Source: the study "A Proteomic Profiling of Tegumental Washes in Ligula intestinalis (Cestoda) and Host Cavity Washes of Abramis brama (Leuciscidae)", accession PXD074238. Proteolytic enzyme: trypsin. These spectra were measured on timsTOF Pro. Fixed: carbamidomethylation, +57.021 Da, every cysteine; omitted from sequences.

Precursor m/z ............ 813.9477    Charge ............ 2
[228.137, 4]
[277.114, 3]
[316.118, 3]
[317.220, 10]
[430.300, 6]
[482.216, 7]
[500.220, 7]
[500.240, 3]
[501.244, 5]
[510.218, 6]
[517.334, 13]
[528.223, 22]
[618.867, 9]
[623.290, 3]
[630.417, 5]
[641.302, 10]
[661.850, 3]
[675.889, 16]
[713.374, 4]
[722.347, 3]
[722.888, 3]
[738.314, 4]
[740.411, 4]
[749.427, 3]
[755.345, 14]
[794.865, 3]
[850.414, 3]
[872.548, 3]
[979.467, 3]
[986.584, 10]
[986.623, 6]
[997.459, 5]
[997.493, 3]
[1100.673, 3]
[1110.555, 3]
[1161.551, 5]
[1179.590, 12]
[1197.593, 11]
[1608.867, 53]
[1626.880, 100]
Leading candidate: EFNHINLELSLLGK
Reliability: very high
Alternative assignments: nothing close
Modified residues: none; Calculated monoisotopic mass: 1625.8777 Da; Mass error: +1.9 ppm; Explained intensity: 73%; Order not fixed by the main ion series: L7-E8, L12-K14
Matched peaks: 1626.880 precursor+; 528.223 b4+; 675.889 y12++; 755.345 b6+; 517.334 y5+; 1179.590 b10-H2O+; 1197.593 b10+; 317.220 y3+; 986.584 y9+; 641.302 b5+; 618.867 y11++; 500.220 a4+; 510.218 b4-H2O+; 430.300 y4+; 997.459 b8+; 630.417 y6+; 740.411 y13-H2O++; 738.314 b6-NH3+; 623.290 b5-H2O+; 1110.555 b9+; 872.548 y8+; 749.427 y13++; 277.114 b2+; 850.414 b7-H2O+; 979.467 b8-H2O+